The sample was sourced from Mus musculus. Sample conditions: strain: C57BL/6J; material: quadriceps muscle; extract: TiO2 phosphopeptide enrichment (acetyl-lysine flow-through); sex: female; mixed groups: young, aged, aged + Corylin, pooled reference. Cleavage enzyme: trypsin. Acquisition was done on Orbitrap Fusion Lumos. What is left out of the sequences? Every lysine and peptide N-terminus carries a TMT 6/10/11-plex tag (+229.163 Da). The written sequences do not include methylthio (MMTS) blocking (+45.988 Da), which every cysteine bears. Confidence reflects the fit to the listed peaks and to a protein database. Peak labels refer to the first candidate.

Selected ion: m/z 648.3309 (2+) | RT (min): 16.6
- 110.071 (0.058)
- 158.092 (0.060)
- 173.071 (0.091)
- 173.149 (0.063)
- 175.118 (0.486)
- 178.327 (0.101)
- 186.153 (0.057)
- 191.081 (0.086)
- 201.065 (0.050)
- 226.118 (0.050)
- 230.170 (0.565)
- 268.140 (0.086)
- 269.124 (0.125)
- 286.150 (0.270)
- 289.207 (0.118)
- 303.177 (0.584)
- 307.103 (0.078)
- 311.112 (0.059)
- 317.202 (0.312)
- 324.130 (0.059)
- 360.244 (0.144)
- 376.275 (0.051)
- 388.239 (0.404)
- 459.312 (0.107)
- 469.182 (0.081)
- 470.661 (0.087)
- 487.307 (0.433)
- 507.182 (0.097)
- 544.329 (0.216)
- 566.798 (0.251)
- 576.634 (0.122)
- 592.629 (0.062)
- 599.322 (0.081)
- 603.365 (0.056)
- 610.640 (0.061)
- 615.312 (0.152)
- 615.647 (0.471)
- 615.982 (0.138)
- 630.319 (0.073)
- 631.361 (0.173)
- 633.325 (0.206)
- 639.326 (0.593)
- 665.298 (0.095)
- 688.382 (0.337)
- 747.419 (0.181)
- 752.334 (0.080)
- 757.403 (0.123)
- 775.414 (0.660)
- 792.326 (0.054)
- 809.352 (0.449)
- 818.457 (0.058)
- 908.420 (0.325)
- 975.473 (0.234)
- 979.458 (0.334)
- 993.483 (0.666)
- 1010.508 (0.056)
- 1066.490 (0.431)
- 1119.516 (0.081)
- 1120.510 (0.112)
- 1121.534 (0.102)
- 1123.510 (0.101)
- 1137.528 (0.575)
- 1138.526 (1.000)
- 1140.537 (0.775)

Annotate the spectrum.
175.118 [y1] | 303.177 [y2] | 665.298 [y5] | 752.334 [y6] | 809.352 [y7] | 908.420 [y8] | 979.458 [y9] | 317.202 [b1] | 388.239 [b2] | 487.307 [b3] | 544.329 [b4] | 631.361 [b5] | 688.382 [b6] | 775.414 [b7] | 993.483 [b8] | 1121.534 [b9] | 158.092 [y1-NH3] | 286.150 [y2-NH3] | 792.326 [y7-NH3] | 757.403 [b7-H2O] | 975.473 [b8-H2O] | 289.207 [a1] | 360.244 [a2] | 459.312 [a3] | 603.365 [a5] | 747.419 [a7] | 639.326 [precursor-H2O++] | 230.170 [tag ion]

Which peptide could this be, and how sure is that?
SAVGSGSW(+31.99)QR, highly likely, 90%